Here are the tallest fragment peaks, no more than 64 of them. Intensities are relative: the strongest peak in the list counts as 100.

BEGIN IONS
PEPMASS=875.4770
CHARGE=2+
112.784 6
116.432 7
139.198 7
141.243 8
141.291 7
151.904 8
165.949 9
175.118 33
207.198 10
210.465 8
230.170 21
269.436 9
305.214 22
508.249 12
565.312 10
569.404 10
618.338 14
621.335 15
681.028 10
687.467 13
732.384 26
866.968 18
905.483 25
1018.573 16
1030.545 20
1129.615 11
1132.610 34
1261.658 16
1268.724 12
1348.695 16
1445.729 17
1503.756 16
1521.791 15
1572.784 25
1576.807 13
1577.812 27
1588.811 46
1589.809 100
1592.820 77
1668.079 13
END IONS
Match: (tmtpro)-PSENLGQVLFGER
Confidence in the match: 0.99
Mods: a TMTpro tag on the N-terminus; Formula: C71[13C]7H125N19[15N]2O24; Matched intensity: 35%; Bond coverage: 9 of 12; From protein: Transmembrane 9 superfamily member 2 (Tm9sf2, P58021); Residues: 91-103; Species: Mus musculus
Marked peaks: 175.118 y1 | 305.214 whole tag | 508.249 y4 | 618.338 b3 | 621.335 y5 | 732.384 b4 | 866.968 parent-17^2+ | 905.483 y8 | 1018.573 y9 | 1030.545 b7 | 1129.615 b8 | 1132.610 y10 | 1261.658 y11 | 1348.695 y12

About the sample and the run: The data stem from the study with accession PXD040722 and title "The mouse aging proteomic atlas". This one is from Mus musculus. Digestion was done with trypsin. Spectrometer: Orbitrap Fusion Lumos.